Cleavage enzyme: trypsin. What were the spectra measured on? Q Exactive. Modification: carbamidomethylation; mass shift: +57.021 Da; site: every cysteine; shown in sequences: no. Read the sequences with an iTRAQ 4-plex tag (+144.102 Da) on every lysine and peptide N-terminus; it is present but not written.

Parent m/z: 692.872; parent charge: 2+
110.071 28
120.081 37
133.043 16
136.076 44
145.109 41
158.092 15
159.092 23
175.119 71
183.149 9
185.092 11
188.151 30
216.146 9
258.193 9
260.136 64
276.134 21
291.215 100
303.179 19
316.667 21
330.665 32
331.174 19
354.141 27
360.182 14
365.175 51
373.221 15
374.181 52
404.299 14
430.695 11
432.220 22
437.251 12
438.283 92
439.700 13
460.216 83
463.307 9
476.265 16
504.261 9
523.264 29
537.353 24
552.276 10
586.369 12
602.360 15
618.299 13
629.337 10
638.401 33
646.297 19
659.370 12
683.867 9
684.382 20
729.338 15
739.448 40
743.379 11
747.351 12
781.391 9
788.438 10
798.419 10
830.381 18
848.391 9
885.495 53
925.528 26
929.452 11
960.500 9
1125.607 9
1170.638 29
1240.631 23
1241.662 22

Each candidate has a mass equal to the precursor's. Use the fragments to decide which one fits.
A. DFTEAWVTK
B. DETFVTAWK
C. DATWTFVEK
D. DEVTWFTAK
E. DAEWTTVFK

(E)
b and y ions matched to peaks: 3 for A, 3 for B, 6 for C, 4 for D and 13 for E.

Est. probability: 99%
Explained peaks:
291.215	y1
438.283	y2
537.353	y3
638.401	y4
739.448	y5
925.528	y6
1125.607	y8
260.136	b1
331.174	b2
460.216	b3
646.297	b4
747.351	b5
848.391	b6
729.338	b5-H2O
830.381	b6-H2O
929.452	b7-H2O
303.179	a2
432.220	a3
618.299	a4
683.867	prec-H2O(2+)
120.081	imm. F
159.092	imm. W
145.109	intact tag